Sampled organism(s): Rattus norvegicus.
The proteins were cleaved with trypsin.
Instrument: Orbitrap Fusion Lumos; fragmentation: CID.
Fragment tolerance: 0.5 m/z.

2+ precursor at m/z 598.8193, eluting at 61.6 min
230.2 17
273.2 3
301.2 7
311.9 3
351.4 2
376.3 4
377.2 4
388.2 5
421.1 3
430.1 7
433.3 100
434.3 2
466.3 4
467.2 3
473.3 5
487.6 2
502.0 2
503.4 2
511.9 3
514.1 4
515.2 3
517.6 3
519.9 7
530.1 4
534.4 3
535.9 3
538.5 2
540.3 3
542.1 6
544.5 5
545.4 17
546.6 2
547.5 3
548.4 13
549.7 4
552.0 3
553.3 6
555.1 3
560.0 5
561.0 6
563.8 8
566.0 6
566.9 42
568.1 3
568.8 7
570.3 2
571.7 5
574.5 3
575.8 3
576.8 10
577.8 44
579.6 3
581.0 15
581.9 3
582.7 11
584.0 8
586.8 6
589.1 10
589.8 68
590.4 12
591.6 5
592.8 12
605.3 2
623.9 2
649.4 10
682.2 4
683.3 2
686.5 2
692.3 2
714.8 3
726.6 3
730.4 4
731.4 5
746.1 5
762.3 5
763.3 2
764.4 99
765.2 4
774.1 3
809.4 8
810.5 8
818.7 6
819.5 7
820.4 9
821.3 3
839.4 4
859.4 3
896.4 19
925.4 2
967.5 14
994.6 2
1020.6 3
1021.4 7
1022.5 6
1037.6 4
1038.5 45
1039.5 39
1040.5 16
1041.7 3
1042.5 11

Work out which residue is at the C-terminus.
Lysine, K.

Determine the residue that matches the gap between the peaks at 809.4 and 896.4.
The gap is 87.0, which matches serine (S), residue mass 87.0.

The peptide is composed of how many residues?
The peptide has 7 residues.

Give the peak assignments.
376.3: y1 +K(tmt)
433.3: y2 +G
809.4: y5 +C(cam)TD
896.4: y6 +S
301.2: b1 +(tmt)-A
388.2: b2 +S
764.4: b5 +C(cam)TD
273.2: a1
548.4: y3 or b3
649.4: y4 or b4
589.8: parent-H2O^2
434.3: y2 M+1
765.2: b5 M+1

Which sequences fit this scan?
(tmt)-ASC(cam)TDGK(tmt)
Est. probability: 99%

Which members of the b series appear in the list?
b1, b2 and b5.

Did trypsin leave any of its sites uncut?
None.

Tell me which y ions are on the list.
y1, y2, y5 and y6.

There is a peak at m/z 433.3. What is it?
Identity of m/z 433.3: y2 - the last 2 residues (GK), charge 1+.